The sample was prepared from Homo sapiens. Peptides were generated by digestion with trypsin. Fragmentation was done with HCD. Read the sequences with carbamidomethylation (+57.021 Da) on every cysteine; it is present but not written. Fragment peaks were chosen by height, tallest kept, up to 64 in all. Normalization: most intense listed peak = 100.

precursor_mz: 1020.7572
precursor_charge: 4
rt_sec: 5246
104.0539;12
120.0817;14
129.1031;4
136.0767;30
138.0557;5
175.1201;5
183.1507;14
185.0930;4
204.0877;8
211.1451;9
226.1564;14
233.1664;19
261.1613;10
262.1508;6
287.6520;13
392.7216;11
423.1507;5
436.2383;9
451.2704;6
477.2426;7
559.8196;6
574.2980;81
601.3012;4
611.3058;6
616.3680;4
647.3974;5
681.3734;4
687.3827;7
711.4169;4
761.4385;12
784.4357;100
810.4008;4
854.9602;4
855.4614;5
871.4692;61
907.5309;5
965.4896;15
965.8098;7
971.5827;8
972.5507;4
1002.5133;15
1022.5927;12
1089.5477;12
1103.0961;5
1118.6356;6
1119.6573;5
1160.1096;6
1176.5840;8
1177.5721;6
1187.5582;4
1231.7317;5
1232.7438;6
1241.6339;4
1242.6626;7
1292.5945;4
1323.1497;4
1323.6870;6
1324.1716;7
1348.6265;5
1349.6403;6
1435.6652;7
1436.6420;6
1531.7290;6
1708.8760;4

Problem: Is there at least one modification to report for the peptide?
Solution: Nope.

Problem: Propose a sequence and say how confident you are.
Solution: FIPKPQPVNPLFQDSPDLGLDYYSGDSSMSPLPSQSR, probability 0.99

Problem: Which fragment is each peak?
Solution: Imm-M 104.05, Imm-F 120.08, Imm-Y 136.08, y1 175.12, int. IP-CO 183.15, int. SP 185.09, int. IP 211.15, int. PK 226.16, a2 233.17, b2 261.16, y2 262.15, y5^2 287.65, y7^2 392.72, int. YSGD 423.15, y8^2 436.24, int. PKPQ 451.27, y4 477.24, b10^2 559.82, y5 574.30, int. PLFQD 601.30, int. PDLGLD 611.31, b11^2 616.37, b12-NH3^2 681.37, y6 687.38, b6 711.42, y7 784.44, b15^2 854.96, b15^2+i 855.46, y8 871.47, b8 907.53, y9 1002.51, y10 1089.55, b10 1118.64, b21^2 1160.11, y11 1176.58, b11 1231.73, b11+i 1232.74, b22^2 1241.63, b23^2 1323.15, y13 1348.63, y13+i 1349.64, y14 1435.67

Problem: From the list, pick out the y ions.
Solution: y1, y2, y4, y5, y6, y7, y8, y9, y10, y11, y13 and y14.

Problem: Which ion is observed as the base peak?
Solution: Ion y7 is the peak at m/z 784.4357: the last 7 residues (PLPSQSR), charge 1+.